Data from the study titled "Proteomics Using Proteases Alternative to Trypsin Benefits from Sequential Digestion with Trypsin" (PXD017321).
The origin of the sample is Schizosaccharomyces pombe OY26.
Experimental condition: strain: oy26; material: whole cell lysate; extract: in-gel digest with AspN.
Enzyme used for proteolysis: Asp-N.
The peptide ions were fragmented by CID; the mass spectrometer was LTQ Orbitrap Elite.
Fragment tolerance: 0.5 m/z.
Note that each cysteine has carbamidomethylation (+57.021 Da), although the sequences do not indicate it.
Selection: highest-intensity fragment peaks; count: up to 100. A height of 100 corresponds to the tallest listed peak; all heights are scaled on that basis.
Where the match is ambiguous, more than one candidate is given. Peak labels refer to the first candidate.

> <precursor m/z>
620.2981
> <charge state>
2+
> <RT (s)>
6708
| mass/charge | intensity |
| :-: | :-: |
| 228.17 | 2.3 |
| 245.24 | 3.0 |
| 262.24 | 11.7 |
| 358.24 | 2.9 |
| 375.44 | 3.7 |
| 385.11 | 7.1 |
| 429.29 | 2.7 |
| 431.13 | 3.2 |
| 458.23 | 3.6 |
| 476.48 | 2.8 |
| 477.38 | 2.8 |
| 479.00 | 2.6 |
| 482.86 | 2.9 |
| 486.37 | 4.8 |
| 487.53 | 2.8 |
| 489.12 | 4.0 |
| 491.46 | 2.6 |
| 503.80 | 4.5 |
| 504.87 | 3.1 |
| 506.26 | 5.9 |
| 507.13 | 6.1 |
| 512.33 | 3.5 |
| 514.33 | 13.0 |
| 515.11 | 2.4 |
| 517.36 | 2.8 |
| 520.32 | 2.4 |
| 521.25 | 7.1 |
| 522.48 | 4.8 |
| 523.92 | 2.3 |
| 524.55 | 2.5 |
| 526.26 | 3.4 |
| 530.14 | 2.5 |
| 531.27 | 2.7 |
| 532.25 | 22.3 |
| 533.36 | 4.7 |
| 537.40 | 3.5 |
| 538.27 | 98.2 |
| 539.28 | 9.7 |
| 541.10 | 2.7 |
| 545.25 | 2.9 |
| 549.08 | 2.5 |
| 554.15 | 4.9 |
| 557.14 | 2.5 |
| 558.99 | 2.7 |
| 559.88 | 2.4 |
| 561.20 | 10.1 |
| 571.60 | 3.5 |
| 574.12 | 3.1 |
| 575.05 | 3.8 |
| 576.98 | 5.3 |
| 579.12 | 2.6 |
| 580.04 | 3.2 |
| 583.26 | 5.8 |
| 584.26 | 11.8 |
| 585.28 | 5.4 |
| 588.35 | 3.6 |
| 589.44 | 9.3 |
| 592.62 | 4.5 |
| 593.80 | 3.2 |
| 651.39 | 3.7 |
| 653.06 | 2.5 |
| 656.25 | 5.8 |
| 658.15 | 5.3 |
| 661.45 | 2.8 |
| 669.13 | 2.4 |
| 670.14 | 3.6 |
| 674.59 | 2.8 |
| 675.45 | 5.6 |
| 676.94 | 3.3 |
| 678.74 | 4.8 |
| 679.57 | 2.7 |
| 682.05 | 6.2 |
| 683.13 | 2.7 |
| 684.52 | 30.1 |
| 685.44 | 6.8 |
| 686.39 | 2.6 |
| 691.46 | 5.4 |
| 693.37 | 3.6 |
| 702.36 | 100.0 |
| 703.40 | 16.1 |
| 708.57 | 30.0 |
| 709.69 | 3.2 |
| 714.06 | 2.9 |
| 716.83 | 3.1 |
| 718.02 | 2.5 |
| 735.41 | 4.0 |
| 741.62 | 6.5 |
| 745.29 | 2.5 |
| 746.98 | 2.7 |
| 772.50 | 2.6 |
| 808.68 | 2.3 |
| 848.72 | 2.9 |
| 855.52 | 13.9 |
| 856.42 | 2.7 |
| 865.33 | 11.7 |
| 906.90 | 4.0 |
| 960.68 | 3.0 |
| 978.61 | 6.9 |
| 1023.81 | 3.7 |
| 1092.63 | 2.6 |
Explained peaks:
262.24	y2
514.33	b5-18
532.25	b5
533.36	b5 isotope
538.27	y4
539.28	y4 isotope
589.44	b6
651.39	y5
684.52	b7-18
685.44	b7-18 isotope
702.36	b7
703.40	b7 isotope
708.57	y6
709.69	y6 isotope
855.52	y7
856.42	y7 isotope
865.33	b8
978.61	b9
1092.63	b10
Candidate: DTPAFGIYLNE
Reliability: 0.99
Alternatives: none found
Error: -0.2 ppm; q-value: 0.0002; Protein match: Aspartic proteinase sxa1 (sxa1, P32834); Protein's organism: Schizosaccharomyces pombe; Neutral mass: 1238.582 Da; Residues whose order the peaks leave open: D1-A4